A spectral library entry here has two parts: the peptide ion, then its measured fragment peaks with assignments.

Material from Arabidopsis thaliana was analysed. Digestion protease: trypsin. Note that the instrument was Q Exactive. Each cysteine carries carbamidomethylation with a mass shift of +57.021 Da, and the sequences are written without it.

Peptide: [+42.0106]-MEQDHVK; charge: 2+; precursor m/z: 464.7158
120.082 236
129.067 112
129.103 578 y1-18
130.087 320 y1-17
136.076 115
142.033 83
143.119 83
146.064 774 a1
147.114 581 y1
160.044 98
174.059 305 b1
175.120 255
178.054 320
180.049 113
185.130 96
186.125 170
195.091 144
199.182 391
204.135 917
227.177 166
233.166 329
234.100 168
237.136 126
240.099 83
246.183 167 y2
251.152 86
252.110 311
253.093 98
261.161 114
319.175 103
345.162 81
350.220 91
351.210 423
352.165 85 int. DHV
360.672 77
361.028 236
364.127 72
365.187 100
369.184 271 y6-18(2+)
381.154 90 int. QDH
383.242 264 y3
393.191 71
418.243 95
431.090 73
436.268 189
446.242 196
448.223 104
482.203 84
492.187 222
498.269 200 y4
510.196 173 int. EQDH
519.256 116
563.260 101
581.272 85
591.258 91
608.319 104 y5-18
609.280 235
626.329 174 y5
633.300 255
704.337 999
720.328 115
737.360 270 y6-18
755.372 514 y6
817.422 257
Confidence: 99%

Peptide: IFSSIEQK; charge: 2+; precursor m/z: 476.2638
120.082 999 immonium F
129.103 213 y1-18
147.076 37
147.114 43 y1
233.166 700 a2
240.135 47
243.134 66 int. IE
257.162 142 y2-18
258.111 47 int. EQ
258.146 261 y2-17
261.161 160 b2
270.145 74
275.173 248 y2
386.204 242 y3-18
404.214 138 y3
417.205 67
517.301 45 y4
604.333 124 y5
691.242 48
691.366 936 y6
820.419 62 y7-18
838.432 367 y7
Confidence: 99%